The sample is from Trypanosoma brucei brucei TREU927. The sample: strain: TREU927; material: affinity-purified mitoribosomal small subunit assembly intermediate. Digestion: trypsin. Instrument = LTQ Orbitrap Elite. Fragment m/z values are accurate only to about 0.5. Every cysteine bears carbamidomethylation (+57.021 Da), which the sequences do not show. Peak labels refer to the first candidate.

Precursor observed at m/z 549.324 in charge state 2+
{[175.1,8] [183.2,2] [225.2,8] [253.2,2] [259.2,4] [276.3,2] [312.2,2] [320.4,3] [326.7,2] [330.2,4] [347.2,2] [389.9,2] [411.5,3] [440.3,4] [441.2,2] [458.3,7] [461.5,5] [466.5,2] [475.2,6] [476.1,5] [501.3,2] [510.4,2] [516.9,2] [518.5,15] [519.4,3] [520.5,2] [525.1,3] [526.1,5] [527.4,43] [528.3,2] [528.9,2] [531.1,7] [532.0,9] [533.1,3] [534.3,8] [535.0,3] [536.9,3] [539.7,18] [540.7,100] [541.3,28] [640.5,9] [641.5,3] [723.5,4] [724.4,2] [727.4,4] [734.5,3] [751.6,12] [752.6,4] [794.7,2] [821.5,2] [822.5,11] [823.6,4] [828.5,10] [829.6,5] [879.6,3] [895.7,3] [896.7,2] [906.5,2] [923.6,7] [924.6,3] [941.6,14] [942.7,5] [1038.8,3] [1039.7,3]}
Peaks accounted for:
m/z 175.1: y1 +R
m/z 276.3: y2 +T
m/z 347.2: y3 +A
m/z 640.5: y6 +PPV
m/z 727.4: y7 +S
m/z 828.5: y8 +T
m/z 941.6: y9 +I
m/z 458.3: b4
m/z 751.6: b7 +PPV
m/z 822.5: b8 +A
m/z 259.2: y2-17
m/z 330.2: y3-17
m/z 253.2: b2-17
m/z 440.3: b4-18
m/z 734.5: b7-17
m/z 906.5: b9-17
m/z 527.4: a5
m/z 723.5: a7
m/z 540.7: prec-18^2+
m/z 641.5: y6 13C
m/z 752.6: b7 13C
m/z 823.6: b8 13C
m/z 829.6: y8 13C
m/z 942.7: y9 13C
Peptide matches:
1. RITSPPVATR: 99%
Modified residues: none; Chemical formula: C47H84N16O14; Cleavages seen: 7 of 9; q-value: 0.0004; Protein's organism: Trypanosoma brucei; Measured neutral mass: 1096.633 Da